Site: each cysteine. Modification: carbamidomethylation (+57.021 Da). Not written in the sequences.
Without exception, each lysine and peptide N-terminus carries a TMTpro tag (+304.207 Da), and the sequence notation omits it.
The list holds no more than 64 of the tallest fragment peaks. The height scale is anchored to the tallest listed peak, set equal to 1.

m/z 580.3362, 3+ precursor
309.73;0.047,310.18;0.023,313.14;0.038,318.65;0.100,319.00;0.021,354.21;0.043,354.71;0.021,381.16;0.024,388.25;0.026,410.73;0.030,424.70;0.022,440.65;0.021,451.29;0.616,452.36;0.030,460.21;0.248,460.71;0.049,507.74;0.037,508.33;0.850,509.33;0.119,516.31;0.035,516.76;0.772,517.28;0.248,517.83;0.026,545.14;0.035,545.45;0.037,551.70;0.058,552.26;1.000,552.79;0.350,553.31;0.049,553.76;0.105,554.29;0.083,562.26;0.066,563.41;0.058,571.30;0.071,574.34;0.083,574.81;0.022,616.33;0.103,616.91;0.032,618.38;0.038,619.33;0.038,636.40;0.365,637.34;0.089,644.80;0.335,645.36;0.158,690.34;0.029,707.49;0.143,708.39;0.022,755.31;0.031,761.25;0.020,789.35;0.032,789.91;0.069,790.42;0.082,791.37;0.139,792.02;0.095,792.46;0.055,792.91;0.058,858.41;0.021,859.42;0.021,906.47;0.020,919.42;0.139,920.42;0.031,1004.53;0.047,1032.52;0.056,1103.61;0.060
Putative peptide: EQAQSALAQGK
Posterior probability: 99%
Modified residues: only the fixed ones; Formula: C62[13C]14H129N17[15N]4O24; Precursor mass error: -0.2 ppm; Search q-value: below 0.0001; Protein match: Uncharacterized protein (KY5_5377c, A0A291QG26); Residues: 10-20; Organism: Streptomyces formicae; Measured neutral mass: 1737.987 Da; Order taken from the database: E1-Q2
Identified fragments:
* 318.65 = y3(2+)
* 354.21 = y4(2+)
* 410.73 = y5(2+)
* 424.70 = b5(2+)
* 451.29 = y1
* 452.36 = y1 13C
* 460.21 = b6(2+)
* 508.33 = y2
* 509.33 = y2 13C
* 516.76 = b7(2+)
* 552.26 = b8(2+)
* 554.29 = y8(2+)
* 562.26 = b2
* 574.34 = p-H2O(3+)
* 616.33 = b9(2+) or b3-NH3
* 618.38 = y3-H2O
* 636.40 = y3
* 637.34 = y3 13C
* 644.80 = b10(2+)
* 707.49 = y4
* 708.39 = y4 13C
* 761.25 = b4
* 919.42 = b6
* 920.42 = b6 13C
* 1032.52 = b7
* 1103.61 = b8

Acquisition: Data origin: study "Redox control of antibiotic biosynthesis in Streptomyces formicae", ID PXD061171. The sample is from Streptomyces formicae. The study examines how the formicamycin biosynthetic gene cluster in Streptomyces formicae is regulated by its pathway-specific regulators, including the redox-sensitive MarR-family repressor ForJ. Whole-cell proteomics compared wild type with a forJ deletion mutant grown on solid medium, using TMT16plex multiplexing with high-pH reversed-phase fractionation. Sample details: material: whole-cell biomass; medium: SFM agar; time: 5 days growth. Digested with trypsin. Setup: Orbitrap Eclipse, CID. MS2 resolution: low (0.5 m/z tolerance).